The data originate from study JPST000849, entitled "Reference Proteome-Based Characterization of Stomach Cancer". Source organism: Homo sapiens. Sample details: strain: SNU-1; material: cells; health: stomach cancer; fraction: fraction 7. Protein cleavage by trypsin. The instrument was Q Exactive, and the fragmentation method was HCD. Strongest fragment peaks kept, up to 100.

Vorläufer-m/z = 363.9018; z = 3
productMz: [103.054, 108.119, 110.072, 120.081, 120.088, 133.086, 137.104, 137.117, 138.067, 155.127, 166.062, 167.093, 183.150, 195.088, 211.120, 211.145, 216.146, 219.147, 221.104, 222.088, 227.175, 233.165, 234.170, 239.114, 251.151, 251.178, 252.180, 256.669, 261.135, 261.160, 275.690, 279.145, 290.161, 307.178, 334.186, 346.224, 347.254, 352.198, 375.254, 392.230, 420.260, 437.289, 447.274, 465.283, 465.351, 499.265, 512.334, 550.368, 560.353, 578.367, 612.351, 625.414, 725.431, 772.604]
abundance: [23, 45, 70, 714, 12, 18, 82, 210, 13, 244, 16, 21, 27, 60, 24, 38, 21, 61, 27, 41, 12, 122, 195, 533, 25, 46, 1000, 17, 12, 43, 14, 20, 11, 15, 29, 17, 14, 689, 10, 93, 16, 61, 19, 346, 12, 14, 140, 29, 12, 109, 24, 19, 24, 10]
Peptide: THILLFLPK(+8.01) (confident, 99%)
Modified residues: a heavy SILAC label on K9 | Elemental formula: C48[13C]6H88N10[15N]2O11 | Share of listed intensity explained: 87% | Bond coverage: 7 of 8 | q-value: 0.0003 | Protein's organism: Homo sapiens | Measured neutral mass: 1088.684 Da | Order not shown by the fragments: T1-H2
Fragment annotation: 110.07 is imm H; 120.08 is imm F; 137.12 is y1-H2O; 155.13 is y1; 183.15 is int(LP-CO); 211.12 is a2; 211.15 is int(LP); 221.10 is b2-H2O; 227.18 is int(IL); 233.17 is int(LF-CO); 234.17 is y2-H2O; 239.11 is b2; 251.15 is int(HI); 252.18 is y2; 256.67 is y4 2+; 261.16 is int(LF); 334.19 is b3-H2O; 347.25 is y3-H2O; 352.20 is b3; 437.29 is a4; 447.27 is b4-H2O; 465.28 is b4; 512.33 is y4; 550.37 is a5; 560.35 is b5-H2O; 578.37 is b5; 625.41 is y5; 725.43 is b6